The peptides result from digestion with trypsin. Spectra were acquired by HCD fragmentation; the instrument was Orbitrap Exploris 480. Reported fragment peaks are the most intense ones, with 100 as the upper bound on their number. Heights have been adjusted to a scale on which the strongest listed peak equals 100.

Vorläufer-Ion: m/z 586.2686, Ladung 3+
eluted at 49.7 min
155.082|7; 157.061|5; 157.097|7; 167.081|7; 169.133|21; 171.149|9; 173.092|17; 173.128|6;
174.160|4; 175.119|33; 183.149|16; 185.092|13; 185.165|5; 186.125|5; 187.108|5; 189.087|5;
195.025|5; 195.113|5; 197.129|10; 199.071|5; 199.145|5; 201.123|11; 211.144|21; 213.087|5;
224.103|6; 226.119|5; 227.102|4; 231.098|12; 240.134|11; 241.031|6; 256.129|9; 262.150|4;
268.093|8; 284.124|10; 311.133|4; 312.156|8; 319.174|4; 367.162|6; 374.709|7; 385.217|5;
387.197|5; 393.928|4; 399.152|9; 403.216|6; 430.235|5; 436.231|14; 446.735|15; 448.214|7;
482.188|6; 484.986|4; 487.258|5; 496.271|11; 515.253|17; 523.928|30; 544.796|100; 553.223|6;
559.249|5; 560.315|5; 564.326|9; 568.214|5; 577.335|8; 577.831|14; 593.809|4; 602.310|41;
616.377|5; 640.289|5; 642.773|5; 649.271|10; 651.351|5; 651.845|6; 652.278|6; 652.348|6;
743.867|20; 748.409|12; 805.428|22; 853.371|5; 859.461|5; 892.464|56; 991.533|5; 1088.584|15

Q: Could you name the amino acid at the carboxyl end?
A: Residue: arginine (R).

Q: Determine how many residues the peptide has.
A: The peptide has 17 residues.

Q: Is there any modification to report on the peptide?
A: Yes. To report: phosphorylation on S3.

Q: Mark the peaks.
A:
544.796 y11++
892.464 y9
602.310 y12++
175.119 y1
805.428 y8
169.133 int. PV-CO
743.867 y15-H3PO4++
173.092 b2
446.735 y9++
1088.584 y11
436.231 y4
185.092 int. PS
748.409 y7
496.271 y10++
197.129 int. PV
564.326 y5
312.156 int. VDP
155.082 b2-H2O
374.709 y7++
157.097 int. PS-CO
167.081 int. PS-H2O
652.348 y13++ isotope
651.845 y13++
403.216 y8++
652.278 b13-H2O++
651.351 y6
213.087 int. DP
991.533 y10
186.125 int. KG
187.108 int. VS

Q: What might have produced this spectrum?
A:
1. ATS[Phospho]DVDPVSGPSKGGFR: 0.98

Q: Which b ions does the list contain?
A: b2.

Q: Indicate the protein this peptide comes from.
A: Na+/K+ ATPase beta subunit (A4LAB0, Doryteuthis pealeii), residues 2 to 18.

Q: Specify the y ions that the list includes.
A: y1, y4, y5, y6, y7, y8, y9, y10, y11, y12 and y13.

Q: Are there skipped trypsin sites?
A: After K13; 1 in total.